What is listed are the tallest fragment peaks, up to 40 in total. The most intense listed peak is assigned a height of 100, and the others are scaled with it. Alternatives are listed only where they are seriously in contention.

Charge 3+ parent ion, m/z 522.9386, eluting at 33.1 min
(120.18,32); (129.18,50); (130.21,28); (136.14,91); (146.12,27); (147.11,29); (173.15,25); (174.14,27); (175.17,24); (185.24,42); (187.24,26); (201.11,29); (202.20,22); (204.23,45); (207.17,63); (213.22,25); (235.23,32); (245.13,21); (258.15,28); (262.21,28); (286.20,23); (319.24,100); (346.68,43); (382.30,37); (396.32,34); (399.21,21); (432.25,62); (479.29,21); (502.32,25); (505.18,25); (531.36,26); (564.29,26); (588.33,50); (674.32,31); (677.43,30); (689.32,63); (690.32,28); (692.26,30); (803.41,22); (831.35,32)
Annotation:
147.11  y1
564.29  y4
677.43  y5
692.26  b6
346.68  b6(2+)
396.32  b7(2+)
502.32  b9(2+)
129.18  y1-H2O
432.25  y3-H2O
286.20  b3-NH3
Proposed peptides:
* TSNHHDVVLNW(+3.99)LK (leaning)

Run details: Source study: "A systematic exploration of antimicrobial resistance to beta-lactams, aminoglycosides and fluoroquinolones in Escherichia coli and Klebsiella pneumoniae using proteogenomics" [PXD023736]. The sample derives from Escherichia coli. Sample details: material: cell pellet; medium: Mueller-Hinton II broth; time: overnight culture. Digest: trypsin. Fragment spectra were generated by HCD and measured on Orbitrap Fusion Lumos. Fragment m/z values are accurate only to about 0.5.